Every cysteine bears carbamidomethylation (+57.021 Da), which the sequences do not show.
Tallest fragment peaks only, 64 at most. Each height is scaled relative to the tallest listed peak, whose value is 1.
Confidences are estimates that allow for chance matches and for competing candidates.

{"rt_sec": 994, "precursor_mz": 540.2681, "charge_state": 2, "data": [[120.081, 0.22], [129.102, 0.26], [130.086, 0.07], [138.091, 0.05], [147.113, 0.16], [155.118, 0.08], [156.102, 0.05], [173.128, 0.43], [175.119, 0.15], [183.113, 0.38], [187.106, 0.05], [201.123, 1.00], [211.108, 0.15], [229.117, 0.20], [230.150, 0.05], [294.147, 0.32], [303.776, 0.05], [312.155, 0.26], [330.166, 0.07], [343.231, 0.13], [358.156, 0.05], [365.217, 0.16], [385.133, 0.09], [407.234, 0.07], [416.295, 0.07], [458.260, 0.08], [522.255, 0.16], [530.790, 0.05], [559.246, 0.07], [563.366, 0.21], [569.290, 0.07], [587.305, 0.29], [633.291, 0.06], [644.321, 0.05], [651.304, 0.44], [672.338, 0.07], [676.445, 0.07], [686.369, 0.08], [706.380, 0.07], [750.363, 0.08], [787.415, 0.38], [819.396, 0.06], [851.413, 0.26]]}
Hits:
1. EVTVEDLM[Oxidation]K: firm
Modifications: oxidation on M8 | Calculated monoisotopic mass: 1078.5216 Da | Explained intensity: 64% | Species: Escherichia coli
Fragment ions: a2 at 201.123 | y5 at 651.304 | y7-CH4SO at 787.415 | y2 at 294.147 | y5-CH4SO at 587.305 | y7 at 851.413 | b3-H2O at 312.155 | y1-H2O at 129.102 | b2 at 229.117 | y4 at 522.255 | y1 at 147.113 | b2-H2O at 211.108 | y3-CH4SO at 343.231 | y6 at 750.363 | y6-CH4SO at 686.369 | y4-CH4SO at 458.260 | y1-NH3 at 130.086 | y3 at 407.234 | b3 at 330.166 | y5-H2O at 633.291 | y2-CH4SO at 230.150

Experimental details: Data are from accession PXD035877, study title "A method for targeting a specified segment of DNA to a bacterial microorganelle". Sample species: Escherichia coli. Recorded for this sample: strain: JW0336 (Keio collection, lacI deletion); material: affinity-purified Pdu microcompartments; treatment: L-arabinose induction; dose: 0.4% L-arabinose; time: 1 h induction; medium: M9 minimal medium with 0.2% glucose; extract: SDS-PAGE gel band tryptic digest; method: nanoLC C18, solariX XR FT-ICR, HCD MS/MS. Enzyme: trypsin. Method used for fragmentation: HCD.